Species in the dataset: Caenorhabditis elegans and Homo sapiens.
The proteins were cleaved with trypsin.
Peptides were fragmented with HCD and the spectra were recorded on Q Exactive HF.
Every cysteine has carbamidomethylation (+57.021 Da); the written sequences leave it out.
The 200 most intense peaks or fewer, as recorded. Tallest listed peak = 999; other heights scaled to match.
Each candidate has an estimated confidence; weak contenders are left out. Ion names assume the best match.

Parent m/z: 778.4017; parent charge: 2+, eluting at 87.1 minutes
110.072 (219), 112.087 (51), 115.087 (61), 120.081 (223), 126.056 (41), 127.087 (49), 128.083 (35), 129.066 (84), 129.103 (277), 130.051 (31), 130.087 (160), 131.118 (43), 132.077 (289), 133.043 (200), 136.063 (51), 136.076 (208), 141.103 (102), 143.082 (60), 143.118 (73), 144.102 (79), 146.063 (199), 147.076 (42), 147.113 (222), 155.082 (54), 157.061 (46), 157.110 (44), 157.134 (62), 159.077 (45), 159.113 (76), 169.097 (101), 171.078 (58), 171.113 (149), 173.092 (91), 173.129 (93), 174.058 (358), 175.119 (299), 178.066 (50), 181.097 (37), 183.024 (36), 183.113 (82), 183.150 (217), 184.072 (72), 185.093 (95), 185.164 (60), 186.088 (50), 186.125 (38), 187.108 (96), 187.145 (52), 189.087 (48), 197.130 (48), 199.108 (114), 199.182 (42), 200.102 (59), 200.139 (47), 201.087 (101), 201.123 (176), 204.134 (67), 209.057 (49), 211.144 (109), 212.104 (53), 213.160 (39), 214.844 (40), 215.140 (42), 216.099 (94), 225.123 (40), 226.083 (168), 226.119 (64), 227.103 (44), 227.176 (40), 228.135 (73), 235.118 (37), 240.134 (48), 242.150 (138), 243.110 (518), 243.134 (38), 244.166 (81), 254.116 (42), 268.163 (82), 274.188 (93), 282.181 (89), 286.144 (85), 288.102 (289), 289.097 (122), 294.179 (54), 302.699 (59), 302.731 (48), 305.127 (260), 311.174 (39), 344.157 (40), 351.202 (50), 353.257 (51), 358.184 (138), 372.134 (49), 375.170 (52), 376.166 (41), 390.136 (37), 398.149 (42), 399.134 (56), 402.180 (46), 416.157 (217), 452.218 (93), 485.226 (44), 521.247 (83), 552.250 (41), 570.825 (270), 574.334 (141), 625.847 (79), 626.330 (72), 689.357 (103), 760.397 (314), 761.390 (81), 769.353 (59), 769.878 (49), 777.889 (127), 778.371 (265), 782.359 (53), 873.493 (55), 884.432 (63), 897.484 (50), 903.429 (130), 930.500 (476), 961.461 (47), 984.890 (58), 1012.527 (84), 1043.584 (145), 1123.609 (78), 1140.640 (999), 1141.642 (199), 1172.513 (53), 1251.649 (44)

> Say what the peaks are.
147.113,y1 +K
244.166,y2 +P
574.334,y5 +SSR
689.357,y6 +D
760.397,y7 +A
930.500,y9 +GI
1043.584,y10 +I
1140.640,y11 +P
570.825,y11^2
174.058,b1 +(+42.01)-M
288.102,b2 +N
416.157,b3 +Q
129.103,y1-H2O
130.087,y1-NH3
1123.609,y11-NH3
625.847,y12-H2O^2
398.149,b3-H2O
399.134,b3-NH3
146.063,a1
769.878,prec-NH3^2
242.150,internal-GIA
112.087,imm R-NH3
1141.642,y11 iso1

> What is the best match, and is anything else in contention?
1. (+42.01)-MNQPIGIADSSRPK (0.99)

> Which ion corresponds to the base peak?
Identity of m/z 1140.640: y11 - the last 11 residues (PIGIADSSRPK), charge 1+.

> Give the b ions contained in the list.
b1, b2 and b3.